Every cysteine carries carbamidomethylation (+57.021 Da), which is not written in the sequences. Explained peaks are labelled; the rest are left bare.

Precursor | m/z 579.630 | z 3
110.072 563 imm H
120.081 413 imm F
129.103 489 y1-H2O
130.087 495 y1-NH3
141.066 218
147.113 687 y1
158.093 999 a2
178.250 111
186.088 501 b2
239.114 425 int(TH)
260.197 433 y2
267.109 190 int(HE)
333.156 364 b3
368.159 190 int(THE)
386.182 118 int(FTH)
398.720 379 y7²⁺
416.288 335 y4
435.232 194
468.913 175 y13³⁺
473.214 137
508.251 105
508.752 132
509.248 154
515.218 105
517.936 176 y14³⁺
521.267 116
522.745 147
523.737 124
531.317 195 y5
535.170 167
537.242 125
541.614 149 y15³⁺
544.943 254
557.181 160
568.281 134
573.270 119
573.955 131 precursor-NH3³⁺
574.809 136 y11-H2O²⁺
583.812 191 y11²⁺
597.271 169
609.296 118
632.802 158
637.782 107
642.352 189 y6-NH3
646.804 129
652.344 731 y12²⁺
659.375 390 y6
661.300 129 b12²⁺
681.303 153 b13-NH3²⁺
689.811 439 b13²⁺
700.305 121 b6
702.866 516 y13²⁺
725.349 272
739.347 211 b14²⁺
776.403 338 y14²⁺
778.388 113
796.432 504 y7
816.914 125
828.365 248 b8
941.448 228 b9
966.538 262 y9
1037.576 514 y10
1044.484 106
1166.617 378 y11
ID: NAFTHEAGIHQDGVLK (almost certain)
PTMs: none | Elemental formula: C76H117N23O24 | Theoretical neutral mass: 1735.8642 Da | Matched intensity: 77% | Cleavages seen: 15 of 15 | Measured neutral mass: 1735.868 Da

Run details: The sample comes from Moorella thermoacetica ATCC 39073. Recorded for this sample: strain: ATCC 39073. For digestion, trypsin was used. Mass spectrometer Orbitrap Fusion Lumos, fragmentation HCD.